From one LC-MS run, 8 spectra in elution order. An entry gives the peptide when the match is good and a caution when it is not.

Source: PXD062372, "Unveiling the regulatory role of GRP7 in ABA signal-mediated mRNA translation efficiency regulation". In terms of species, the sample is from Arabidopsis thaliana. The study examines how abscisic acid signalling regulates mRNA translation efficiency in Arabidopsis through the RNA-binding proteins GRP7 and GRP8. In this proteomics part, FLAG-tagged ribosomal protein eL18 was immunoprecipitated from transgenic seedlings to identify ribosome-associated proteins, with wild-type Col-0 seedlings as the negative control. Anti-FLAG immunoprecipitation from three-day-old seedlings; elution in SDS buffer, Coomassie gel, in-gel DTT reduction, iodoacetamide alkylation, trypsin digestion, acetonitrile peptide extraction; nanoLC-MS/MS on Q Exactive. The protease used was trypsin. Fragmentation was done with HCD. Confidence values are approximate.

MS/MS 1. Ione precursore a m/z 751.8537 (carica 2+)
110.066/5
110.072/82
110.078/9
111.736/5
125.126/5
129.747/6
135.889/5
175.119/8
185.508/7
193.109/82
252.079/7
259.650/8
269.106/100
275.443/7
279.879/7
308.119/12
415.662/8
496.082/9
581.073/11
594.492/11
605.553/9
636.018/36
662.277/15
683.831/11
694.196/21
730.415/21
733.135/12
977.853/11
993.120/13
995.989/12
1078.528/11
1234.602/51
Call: HMTGSGSDKIENAR (about even, 60%)
Fragment ions: imm H = 110.072; y1 = 175.119; b2 = 269.106; y6 = 730.415; y12 = 1234.602

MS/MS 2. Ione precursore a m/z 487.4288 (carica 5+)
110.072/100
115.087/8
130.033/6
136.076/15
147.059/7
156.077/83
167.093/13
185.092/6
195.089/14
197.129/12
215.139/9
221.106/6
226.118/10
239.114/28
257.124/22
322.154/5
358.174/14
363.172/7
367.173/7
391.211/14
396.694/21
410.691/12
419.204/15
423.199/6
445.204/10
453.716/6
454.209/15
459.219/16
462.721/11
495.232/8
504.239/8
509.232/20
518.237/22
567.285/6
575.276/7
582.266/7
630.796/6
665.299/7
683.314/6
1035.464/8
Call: ELGHYTHSQPQQTHQTTTTTH (about even, 60%)
Fragment ions: imm H = 110.072; imm Y = 136.076; y1 = 156.077; internal GH-CO = 167.093; internal GH = 195.089; a2 = 215.139; y4-H2O²⁺ = 221.106; internal QP = 226.118; y2-H2O = 239.114; y2 = 257.124; y6-H2O²⁺ = 322.154; y3 = 358.174; internal QTH = 367.173; b7-H2O²⁺ = 410.691; b4-H2O = 419.204; b8-H2O²⁺ = 454.209; y4 = 459.219; internal QQTH = 495.232; b9-H2O²⁺ = 518.237; b5-H2O = 582.266; b11-H2O²⁺ = 630.796; b6-H2O = 683.314; b9-H2O = 1035.464

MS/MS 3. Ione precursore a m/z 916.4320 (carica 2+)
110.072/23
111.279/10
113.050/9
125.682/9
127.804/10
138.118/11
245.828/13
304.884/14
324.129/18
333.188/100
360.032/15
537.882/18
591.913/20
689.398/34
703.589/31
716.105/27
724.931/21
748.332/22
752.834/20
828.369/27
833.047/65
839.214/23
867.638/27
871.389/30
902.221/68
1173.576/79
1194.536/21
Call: YATGEHPQGSDKLDSAR (about even, 60%)
Fragment ions: imm H = 110.072; internal GEH = 324.129; y3 = 333.188; y6 = 689.398; y11 = 1173.576

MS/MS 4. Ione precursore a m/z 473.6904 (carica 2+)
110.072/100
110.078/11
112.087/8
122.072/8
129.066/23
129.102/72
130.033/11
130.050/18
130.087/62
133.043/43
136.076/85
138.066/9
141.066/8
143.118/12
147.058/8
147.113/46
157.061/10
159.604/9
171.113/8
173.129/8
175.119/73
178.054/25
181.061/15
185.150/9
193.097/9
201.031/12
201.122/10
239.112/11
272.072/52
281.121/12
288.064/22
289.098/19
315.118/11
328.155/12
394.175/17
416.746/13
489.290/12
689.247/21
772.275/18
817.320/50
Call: none found

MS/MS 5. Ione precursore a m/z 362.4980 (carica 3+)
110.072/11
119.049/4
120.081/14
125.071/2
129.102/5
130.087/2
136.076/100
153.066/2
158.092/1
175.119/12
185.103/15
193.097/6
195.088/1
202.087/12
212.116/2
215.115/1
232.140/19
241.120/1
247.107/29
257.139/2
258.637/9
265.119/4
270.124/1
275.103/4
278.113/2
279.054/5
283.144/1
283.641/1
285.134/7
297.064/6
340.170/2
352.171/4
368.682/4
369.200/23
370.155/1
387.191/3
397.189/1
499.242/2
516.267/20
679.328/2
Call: EYGGYFHGR (almost certain, 99%)
Mods: none; Share of listed intensity explained: 76%
Fragment ions: imm H = 110.072; imm F = 120.081; imm Y = 136.076; y1-NH3 = 158.092; y1 = 175.119; y3²⁺ = 185.103; internal HG = 195.088; y2-NH3 = 215.115; y2 = 232.140; internal FH-CO = 257.139; y4²⁺ = 258.637; a2 = 265.119; b2-H2O = 275.103; internal YGG = 278.113; internal FH = 285.134; y5²⁺ = 340.170; y3-NH3 = 352.171; y6²⁺ = 368.682; y3 = 369.200; y7²⁺ = 397.189; y4-NH3 = 499.242; y4 = 516.267; y5 = 679.328

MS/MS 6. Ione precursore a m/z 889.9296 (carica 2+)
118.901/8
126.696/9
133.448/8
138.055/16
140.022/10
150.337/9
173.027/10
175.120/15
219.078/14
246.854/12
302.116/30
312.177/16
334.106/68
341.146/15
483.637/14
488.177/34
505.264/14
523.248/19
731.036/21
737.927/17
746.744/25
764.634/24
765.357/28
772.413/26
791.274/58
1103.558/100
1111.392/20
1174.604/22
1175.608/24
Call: DAM(ox)ATVAPYAPVTYHR (highly likely, 90%)
Mods: oxidation on M3; Share of listed intensity explained: 49%
Fragment ions: y1 = 175.120; internal AM(ox) = 219.078; y2 = 312.177; b3 = 334.106; b4-CH4SO = 341.146; b5-H2O = 488.177; y6 = 772.413; y9 = 1103.558; y10 = 1174.604; y10 isotope = 1175.608

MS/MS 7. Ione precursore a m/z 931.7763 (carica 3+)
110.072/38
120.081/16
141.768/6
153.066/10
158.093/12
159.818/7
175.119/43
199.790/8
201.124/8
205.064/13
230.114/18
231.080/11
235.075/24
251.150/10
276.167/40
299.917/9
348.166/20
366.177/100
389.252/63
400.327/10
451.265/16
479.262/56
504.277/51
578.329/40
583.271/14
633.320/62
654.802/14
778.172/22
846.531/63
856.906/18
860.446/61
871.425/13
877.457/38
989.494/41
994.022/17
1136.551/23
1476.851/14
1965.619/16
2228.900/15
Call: LDHLVNNAGM(ox)TQISM(ox)FENIEDITR (almost certain, 99%)
Mods: oxidation on M10 and oxidation on M15; Share of listed intensity explained: 78%; Protein: 11-beta-hydroxysteroid dehydrogenase 1A (HSD1, P0DKC5)
Fragment ions: imm H = 110.072; imm F = 120.081; y1-NH3 = 158.093; y1 = 175.119; a2 = 201.124; internal GM(ox) = 205.064; internal TQ = 230.114; internal SM(ox) = 235.075; internal HL = 251.150; y2 = 276.167; b3-H2O = 348.166; b3 = 366.177; y3 = 389.252; a4 = 451.265; b4 = 479.262; y4 = 504.277; b5 = 578.329; b11-NH3²⁺ = 583.271; y5 = 633.320; y14²⁺ = 856.906; y7 = 860.446; b8 = 877.457; y8 = 989.494; y9 = 1136.551

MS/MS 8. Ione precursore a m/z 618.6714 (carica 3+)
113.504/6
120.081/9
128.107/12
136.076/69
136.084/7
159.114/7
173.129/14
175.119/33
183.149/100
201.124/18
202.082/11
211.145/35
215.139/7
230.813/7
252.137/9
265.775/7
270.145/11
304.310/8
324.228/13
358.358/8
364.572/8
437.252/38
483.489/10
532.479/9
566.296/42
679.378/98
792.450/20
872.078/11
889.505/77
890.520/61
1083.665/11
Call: VTSVNSYTLPILEYVR (highly likely, 90%)
Mods: none; Share of listed intensity explained: 75%
Fragment ions: imm Y = 136.076; a2 = 173.129; y1 = 175.119; internal LP-CO = 183.149; b2 = 201.124; internal NS = 202.082; internal LP = 211.145; internal TL = 215.139; b3-H2O = 270.145; internal LPI = 324.228; y3 = 437.252; y4 = 566.296; y5 = 679.378; y6 = 792.450; y7 = 889.505